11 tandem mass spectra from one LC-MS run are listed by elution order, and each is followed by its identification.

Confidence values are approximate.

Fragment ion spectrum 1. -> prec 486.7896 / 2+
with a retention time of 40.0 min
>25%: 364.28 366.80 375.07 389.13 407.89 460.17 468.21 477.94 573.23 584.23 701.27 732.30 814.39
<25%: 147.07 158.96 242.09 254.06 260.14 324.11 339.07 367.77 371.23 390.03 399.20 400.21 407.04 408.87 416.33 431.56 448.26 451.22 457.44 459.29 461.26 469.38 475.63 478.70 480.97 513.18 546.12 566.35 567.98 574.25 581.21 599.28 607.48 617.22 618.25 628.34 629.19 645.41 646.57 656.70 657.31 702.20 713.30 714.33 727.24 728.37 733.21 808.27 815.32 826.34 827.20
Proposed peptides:
1. ASLQLAEIK, high
PTMs: none
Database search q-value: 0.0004
Stretches of unproven order: none
Explained peaks:
y1 147.07
b2 158.96
y2-18 242.09
b3-18 254.06
y2 260.14
y3-18 371.23
y3 389.13
y3 isotope 390.03
b4 400.21
y7^2 407.89
y8^2 451.22
y4 460.17
y4 isotope 461.26
p-18^2 477.94
b5 513.18
y5 573.23
y5 isotope 574.25
b6 584.23
y6 701.27
y6 isotope 702.20
b7 713.30
b7 isotope 714.33
b8-18 808.27
y7 814.39
y7 isotope 815.32
b8 826.34
b8 isotope 827.20

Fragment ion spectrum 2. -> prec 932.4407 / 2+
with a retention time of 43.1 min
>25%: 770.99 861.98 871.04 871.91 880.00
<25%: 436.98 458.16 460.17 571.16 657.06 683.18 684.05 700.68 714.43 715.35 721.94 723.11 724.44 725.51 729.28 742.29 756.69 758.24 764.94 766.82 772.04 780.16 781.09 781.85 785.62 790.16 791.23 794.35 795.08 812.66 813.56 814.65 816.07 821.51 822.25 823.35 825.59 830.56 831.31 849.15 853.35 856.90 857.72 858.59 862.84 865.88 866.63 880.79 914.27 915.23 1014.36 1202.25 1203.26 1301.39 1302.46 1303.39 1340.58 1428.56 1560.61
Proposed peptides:
1. IYC(+57.02)SPHQGAGMVGTVTVS, high
PTMs: carbamidomethylation on C3
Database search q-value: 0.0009
Stretches of unproven order: I1-Y2, S4-H6, Q7-A9, G10-V12, G13-V15
Explained peaks:
y15^2 714.43
b6 758.24
b15-18^2 770.99
b15^2 780.16
y16^2 794.35
b16-18^2 821.51
b16^2 830.56
b17-18^2 871.04
b17^2 880.00
b9 1014.36
b12 1301.39
b12 isotope 1302.46

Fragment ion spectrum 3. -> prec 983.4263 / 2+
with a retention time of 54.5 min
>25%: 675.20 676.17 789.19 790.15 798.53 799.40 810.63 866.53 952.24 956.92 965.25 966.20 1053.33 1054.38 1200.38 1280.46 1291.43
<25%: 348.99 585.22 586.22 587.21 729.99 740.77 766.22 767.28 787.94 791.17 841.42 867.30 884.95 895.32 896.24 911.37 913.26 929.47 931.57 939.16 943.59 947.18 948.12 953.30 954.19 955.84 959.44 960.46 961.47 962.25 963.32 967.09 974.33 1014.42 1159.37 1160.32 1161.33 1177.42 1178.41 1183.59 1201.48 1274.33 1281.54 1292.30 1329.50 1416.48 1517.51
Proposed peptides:
1. YGLDTSEFTYNPNDSSR, high
PTMs: none
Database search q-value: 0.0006
Stretches of unproven order: Y1-D4, P12-D14, S15-R17
Explained peaks:
y3 348.99
y6 675.20
y6 isotope 676.17
b7 766.22
b7 isotope 767.28
y7 789.19
y7 isotope 790.15
b8-18 895.32
b8-18 isotope 896.24
b8 913.26
y8 952.24
y8 isotope 953.30
p-18^2 974.33
b9 1014.42
y9 1053.33
y9 isotope 1054.38
b10-18 1159.37
b10-18 isotope 1160.32
b10 1177.42
b10 isotope 1178.41
y10 1200.38
y10 isotope 1201.48
b11-17 1274.33
b11 1291.43
b11 isotope 1292.30
y11 1329.50
y12 1416.48
y13 1517.51

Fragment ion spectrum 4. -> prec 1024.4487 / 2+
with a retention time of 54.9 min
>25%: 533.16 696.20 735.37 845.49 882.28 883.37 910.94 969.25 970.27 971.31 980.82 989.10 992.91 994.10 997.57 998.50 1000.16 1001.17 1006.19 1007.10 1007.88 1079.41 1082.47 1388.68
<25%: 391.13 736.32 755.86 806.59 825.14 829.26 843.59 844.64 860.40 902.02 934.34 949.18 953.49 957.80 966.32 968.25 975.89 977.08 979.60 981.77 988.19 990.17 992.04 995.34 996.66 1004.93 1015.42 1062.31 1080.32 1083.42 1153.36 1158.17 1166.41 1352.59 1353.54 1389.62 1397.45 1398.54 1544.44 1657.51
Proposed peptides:
1. NLYIM(+15.99)EDALSGEYGEDGR, high
PTMs: oxidation on M5
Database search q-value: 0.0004
Stretches of unproven order: N1-L2, E6-D7, G14-R18
Explained peaks:
b3 391.13
y5 533.16
y6 696.20
y7 825.14
y15^2 829.26
y8 882.28
y8 isotope 883.37
y16^2 910.94
b8 966.32
y9 969.25
y9 isotope 970.27
p-18^2 1015.42
b9-17 1062.31
b9 1079.41
b9 isotope 1080.32
y10 1082.47
y10 isotope 1083.42
y11 1153.36
b10 1166.41
b12 1352.59
b12 isotope 1353.54
y13 1397.45
y14 1544.44
y15 1657.51

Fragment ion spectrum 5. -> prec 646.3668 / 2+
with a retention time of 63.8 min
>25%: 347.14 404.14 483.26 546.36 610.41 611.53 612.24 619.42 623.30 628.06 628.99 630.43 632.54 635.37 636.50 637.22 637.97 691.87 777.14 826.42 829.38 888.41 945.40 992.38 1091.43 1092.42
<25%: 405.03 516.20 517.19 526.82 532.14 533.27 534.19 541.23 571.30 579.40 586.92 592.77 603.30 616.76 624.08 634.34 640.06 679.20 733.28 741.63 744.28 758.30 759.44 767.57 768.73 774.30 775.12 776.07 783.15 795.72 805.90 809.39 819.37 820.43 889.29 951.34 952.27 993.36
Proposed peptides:
1. AEVYAQILGSLK, high
PTMs: none
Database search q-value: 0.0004
Stretches of unproven order: A1-E2, S10-K12
Explained peaks:
y3 347.14
y4 404.14
y4 isotope 405.03
b5-18 516.20
y5 517.19
b5 534.19
y10^2 546.36
y6 630.43
p-18^2 637.22
y7 or b7-17 758.30
y8 829.38
b8 888.41
b8 isotope 889.29
b9 945.40
y9 992.38
y9 isotope 993.36
y10 1091.43

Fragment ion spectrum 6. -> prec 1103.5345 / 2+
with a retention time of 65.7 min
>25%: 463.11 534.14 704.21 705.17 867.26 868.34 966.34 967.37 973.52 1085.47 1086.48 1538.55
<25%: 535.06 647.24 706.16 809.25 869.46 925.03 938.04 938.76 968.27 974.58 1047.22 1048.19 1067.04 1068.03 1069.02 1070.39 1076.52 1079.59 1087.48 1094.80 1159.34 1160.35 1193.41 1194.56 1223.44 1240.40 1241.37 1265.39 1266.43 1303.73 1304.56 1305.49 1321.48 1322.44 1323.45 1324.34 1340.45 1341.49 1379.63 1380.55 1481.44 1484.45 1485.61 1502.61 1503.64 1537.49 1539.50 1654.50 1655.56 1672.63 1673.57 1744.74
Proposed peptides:
1. FIASSYGTGENIVYGLAQC(+57.02)R, high
PTMs: carbamidomethylation on C19
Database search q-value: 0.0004
Stretches of unproven order: F1-I2, S4-Y6, G7-T8, N11-I12, Q18-R20
Explained peaks:
y3 463.11
y4 534.14
y4 isotope 535.06
y5 647.24
y6 704.21
y6 isotope 705.17
b8-18 809.25
y7 867.26
y7 isotope 868.34
y17^2 938.04
y8 966.34
y18^2 973.52
y10 1193.41
y10 isotope 1194.56
b12-17 1223.44
b12 1240.40
b12 isotope 1241.37
y11-17 1305.49
b13-18 1321.48
y11 1322.44
y11 isotope 1323.45
y12 1379.63
y12 isotope 1380.55
b14-17 1485.61
b14 1502.61
b14 isotope 1503.64
y14 1537.49
b16 1672.63
b16 isotope 1673.57

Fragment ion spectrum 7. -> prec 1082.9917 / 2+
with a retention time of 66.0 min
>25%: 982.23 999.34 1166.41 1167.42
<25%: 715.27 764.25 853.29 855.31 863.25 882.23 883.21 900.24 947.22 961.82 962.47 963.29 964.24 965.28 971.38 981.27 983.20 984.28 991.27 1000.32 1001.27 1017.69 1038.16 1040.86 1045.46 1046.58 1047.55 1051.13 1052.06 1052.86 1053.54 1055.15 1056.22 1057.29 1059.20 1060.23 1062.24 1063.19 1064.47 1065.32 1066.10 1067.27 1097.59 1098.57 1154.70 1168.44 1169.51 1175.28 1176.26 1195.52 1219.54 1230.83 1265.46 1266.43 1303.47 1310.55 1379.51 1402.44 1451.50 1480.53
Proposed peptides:
1. GGYFEMTNVPSESVDEIYK, fairly high
PTMs: none
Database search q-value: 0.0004
Stretches of unproven order: G1-T7, P10-E12, S13-K19
Explained peaks:
y7 853.29
b8-18 882.23
b8-17 883.21
b8 900.24
b9-18 981.27
y8 or b9-17 982.23
b9 999.34
b9 isotope 1000.32
y10 1166.41
y10 isotope 1167.42
y11 1265.46
y11 isotope 1266.43
y12 1379.51

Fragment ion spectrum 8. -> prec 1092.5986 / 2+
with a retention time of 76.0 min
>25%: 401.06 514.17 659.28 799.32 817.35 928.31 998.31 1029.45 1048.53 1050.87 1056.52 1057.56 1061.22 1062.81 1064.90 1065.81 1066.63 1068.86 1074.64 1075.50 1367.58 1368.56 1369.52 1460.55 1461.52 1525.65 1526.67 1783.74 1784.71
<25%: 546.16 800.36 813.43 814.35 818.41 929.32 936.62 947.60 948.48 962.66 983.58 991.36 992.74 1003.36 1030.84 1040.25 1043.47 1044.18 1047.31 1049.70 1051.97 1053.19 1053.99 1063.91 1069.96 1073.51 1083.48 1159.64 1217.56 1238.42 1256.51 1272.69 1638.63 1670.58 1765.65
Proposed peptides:
1. FVEGIIGTPQLTDSLVLPER, fairly high
PTMs: none
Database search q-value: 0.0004
Stretches of unproven order: F1-I5, G7-T8, P9-L11, S14-V16, P18-R20
Explained peaks:
y3 401.06
y4 514.17
b5 546.16
b6 659.28
b8-18 799.32
b8-18 isotope 800.36
y7 813.43
y7 isotope 814.35
b8 817.35
b8 isotope 818.41
y8 928.31
y8 isotope 929.32
y9 1029.45
p-18^2 1083.48
b12 1256.51
y12 1367.58
y12 isotope 1368.56
y14 1525.65
y14 isotope 1526.67
b17 1783.74
b17 isotope 1784.71

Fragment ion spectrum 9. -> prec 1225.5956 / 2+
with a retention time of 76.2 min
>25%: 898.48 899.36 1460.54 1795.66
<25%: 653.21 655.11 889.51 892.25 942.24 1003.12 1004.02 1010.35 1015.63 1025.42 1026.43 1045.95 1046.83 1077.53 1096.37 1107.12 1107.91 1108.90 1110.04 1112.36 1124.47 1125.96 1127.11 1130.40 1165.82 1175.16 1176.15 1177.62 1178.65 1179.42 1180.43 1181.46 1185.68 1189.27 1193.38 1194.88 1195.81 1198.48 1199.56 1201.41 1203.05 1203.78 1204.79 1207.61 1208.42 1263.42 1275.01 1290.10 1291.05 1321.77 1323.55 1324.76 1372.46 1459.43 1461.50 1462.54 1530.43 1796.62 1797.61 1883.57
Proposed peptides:
1. AYWFSPPAASFEEGSGINGPLPR, fairly high
PTMs: none
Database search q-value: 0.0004
Stretches of unproven order: A1-W3, P6-E12, E13-I17, N18-R23
Explained peaks:
y6 653.21
b5 655.11
y18^2 898.48
y19^2 942.24
y20^2 1015.63
y11 1096.37
b11-18 or y12-18 1207.61
y18 1795.66
y18 isotope 1796.62

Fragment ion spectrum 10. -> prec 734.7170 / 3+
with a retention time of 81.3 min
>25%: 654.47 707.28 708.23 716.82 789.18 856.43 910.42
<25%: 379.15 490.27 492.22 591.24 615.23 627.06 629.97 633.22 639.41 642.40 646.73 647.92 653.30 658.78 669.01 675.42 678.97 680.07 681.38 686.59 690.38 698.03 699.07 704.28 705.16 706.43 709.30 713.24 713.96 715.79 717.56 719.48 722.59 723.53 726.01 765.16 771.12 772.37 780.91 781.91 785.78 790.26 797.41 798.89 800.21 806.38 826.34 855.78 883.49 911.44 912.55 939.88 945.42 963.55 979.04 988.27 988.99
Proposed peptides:
1. LNPTSEFPPGLEDTLVLTMK, fairly high
PTMs: none
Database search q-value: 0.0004
Stretches of unproven order: L1-E6, P9-T14, T18-K20
Explained peaks:
y3 379.15
y4 492.22
y5 591.24
y12^2 658.78
y6 704.28
y13^2 707.28
y14^2 780.91
b7 789.18
b7 isotope 790.26
b15^2 806.38
b16^2 855.78

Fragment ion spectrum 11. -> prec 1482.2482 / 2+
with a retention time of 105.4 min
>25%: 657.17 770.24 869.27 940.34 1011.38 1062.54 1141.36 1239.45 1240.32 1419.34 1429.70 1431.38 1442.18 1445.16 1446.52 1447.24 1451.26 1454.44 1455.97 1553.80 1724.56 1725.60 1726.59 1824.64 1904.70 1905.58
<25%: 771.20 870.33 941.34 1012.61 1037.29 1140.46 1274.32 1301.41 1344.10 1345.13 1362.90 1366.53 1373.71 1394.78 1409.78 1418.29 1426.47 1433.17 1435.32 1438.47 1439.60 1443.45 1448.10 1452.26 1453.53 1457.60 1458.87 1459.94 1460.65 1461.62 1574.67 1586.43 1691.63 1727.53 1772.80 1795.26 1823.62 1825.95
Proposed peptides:
1. (+42.01)-AATEELIVAAEVPVALAEETEAGGNPGAGGK, fairly high
PTMs: acetylation on the N-terminus
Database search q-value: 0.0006
Stretches of unproven order: A1-I7, P13-A15, L16-K31
Explained peaks:
y8 or b6 657.17
b7 770.24
b7 isotope 771.20
b8 869.27
b8 isotope 870.33
b9 940.34
b9 isotope 941.34
b10 1011.38
b11 1140.46
b12 1239.45
b12 isotope 1240.32
y16 1457.60
y19 1724.56

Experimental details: Digested with trypsin. Tandem mass spectra were obtained by CID. The fragment scans are low resolution (about ±0.5 m/z).